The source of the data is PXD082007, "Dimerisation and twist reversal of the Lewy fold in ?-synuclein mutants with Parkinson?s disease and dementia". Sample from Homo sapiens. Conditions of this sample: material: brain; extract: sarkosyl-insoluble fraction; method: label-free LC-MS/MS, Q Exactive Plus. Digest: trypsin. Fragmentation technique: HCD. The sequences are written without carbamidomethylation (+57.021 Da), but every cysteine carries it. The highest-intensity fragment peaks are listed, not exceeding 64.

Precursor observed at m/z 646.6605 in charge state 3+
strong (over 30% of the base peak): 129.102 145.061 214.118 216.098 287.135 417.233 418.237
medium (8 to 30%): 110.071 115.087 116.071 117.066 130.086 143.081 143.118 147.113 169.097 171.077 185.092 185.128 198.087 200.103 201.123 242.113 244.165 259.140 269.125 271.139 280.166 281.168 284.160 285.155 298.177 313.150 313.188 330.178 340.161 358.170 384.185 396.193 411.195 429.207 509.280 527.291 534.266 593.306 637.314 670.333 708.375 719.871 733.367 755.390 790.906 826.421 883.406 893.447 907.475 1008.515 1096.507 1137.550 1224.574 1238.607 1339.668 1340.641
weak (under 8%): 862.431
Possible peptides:
* SGAAAAAVTTETAQHAQGAKP 0.99
Monoisotopic mass: 1936.9603 Da; Error: -0.3 ppm; Taxon: Homo sapiens
Marked peaks:
mz,ion
110.071,immonium H
115.087,internal-AA-CO
116.071,y(1)
117.066,a(2)
143.081,internal-AA
145.061,b(2)
198.087,b(3)-H2O
200.103,internal-AQ
201.123,internal-VT
214.118,internal-AAA
216.098,b(3)
244.165,y(2)
259.140,a(4)
269.125,b(4)-H2O
271.139,internal-GAAA
285.155,internal-AAAA
287.135,b(4)
298.177,y(3)-NH3
313.188,internal-AAAV
330.178,a(5)
340.161,b(5)-H2O
358.170,b(5)
411.195,b(6)-H2O
429.207,b(6)
670.333,y(13)^2
708.375,y(7)
719.871,y(14)^2
755.390,y(15)^2
790.906,y(16)^2
826.421,y(17)^2
907.475,y(9)
1008.515,y(10)
1137.550,y(11)
1238.607,y(12)
1339.668,y(13)